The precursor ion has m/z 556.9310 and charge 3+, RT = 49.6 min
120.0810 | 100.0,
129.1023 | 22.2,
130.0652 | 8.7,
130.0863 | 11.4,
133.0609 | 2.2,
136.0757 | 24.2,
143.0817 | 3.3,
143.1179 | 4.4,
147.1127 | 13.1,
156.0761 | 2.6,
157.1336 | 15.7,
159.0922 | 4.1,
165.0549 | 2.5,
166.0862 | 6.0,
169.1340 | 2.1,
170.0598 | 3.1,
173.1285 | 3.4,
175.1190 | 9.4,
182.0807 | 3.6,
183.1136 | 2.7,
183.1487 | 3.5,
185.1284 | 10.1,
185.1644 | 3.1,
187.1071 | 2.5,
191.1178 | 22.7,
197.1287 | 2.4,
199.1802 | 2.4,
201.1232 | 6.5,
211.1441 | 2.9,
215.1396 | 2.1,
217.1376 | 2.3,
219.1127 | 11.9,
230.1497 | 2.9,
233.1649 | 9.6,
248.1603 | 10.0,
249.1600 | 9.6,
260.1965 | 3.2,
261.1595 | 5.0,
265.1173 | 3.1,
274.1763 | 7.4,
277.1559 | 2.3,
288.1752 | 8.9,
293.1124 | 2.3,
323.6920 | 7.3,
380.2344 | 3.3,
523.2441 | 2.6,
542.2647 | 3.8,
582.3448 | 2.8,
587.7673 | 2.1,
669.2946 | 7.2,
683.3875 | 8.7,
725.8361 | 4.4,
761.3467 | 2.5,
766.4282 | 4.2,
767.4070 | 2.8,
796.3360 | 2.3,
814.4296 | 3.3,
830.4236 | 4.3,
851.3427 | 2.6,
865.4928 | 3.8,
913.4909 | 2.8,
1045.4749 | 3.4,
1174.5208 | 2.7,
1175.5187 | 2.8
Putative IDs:
  FAIYETMRDYMTK: near certain
PTMs: none | Monoisotopic mass: 1667.7688 Da | Precursor mass error: +1.4 ppm | Backbone bonds with an ion: 7 of 12 | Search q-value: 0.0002 | From protein: Mitochondrial dicarboxylate carrier (Slc25a10, Q9QZD8)
Peak assignments:
120.0810,imm(F)
136.0757,imm(Y)
191.1178,a2
129.1023,y1-H2O
157.1336,internal AI-CO
147.1127,y1
219.1127,b2
130.0863,y1-NH3
185.1284,internal AI
248.1603,y2
249.1600,internal IY-CO
669.2946,y10++
725.8361,y11++
542.2647,y4
1045.4749,y8
265.1173,internal YE-CO
230.1497,y2-H2O
1175.5187,y9 13C
1174.5208,y9
523.2441,y8++
293.1124,internal YE
277.1559,internal IY
587.7673,y9++

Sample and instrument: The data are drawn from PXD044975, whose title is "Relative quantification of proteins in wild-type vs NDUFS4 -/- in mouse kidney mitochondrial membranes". The sample material stems from Mus musculus. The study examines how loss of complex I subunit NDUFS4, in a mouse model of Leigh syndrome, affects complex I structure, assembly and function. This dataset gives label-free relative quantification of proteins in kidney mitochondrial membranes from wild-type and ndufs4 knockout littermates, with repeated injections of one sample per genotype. The sample: material: kidney mitochondrial membranes; genotype: wild type; health: healthy; time: age 4-5 weeks. Proteins were subjected to digestion with trypsin. Acquisition details: instrument Q Exactive HF, fragmentation HCD.